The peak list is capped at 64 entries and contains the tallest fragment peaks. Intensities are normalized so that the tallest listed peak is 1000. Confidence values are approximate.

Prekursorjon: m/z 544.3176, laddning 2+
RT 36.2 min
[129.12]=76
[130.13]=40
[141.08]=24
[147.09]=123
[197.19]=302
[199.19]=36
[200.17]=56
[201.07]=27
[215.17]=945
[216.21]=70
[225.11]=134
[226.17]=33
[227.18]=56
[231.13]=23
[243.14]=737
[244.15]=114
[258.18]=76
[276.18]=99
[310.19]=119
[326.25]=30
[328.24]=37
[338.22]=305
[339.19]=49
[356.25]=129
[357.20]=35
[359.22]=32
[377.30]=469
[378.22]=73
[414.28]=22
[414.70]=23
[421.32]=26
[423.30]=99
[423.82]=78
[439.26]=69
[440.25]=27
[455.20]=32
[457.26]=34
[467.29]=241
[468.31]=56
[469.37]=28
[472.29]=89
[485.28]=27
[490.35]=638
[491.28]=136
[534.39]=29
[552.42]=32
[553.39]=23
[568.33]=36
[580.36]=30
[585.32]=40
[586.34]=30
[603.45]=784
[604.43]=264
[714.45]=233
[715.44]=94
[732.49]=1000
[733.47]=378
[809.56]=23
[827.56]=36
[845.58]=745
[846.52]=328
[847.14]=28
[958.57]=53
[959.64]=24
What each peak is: y1 at 147.09; y2 at 276.18; y3 at 377.30; y4 at 490.35; y5 at 603.45; y6 at 732.49; y7 at 845.58; y7^2 at 423.30; y8 at 958.57; b2 at 243.14; b3 at 356.25; b4 at 485.28; y1-H2O at 129.12; y2-H2O at 258.18; y3-H2O at 359.22; y4-H2O at 472.29; y5-H2O at 585.32; y6-H2O at 714.45; y7-H2O at 827.56; b2-H2O at 225.11; b3-H2O at 338.22; b4-H2O at 467.29; b5-H2O at 580.36; a2 at 215.17; a3 at 328.24; b3 13C at 357.20; y3 13C at 378.22; b4-H2O 13C at 468.31; y4 13C at 491.28; y5 13C at 604.43; y6 13C at 733.47; y7 13C at 846.52; y8 13C at 959.64
Candidates, best first:
  ELLEILTEK (near certain, 99%)
Chemical formula: C49H86N10O17
Precursor mass error: +3.1 ppm
Share of listed intensity explained: 84%
Bond coverage: 8 of 8
From protein: Collagen triple helix repeat (Nmar_0682, A9A489)
Position in protein: 518-526
Neutral mass: 1086.621 Da
Order taken from the database: none

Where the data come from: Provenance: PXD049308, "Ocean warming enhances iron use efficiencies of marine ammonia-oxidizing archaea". organism=Nitrosopumilus maritimus SCM1. Sample details: strain: SCM1; material: whole cells; medium: trace metal clean medium with 1 mM ammonia. enzyme=trypsin. Acquired on Orbitrap Fusion. Fragment tolerance: 0.5 m/z.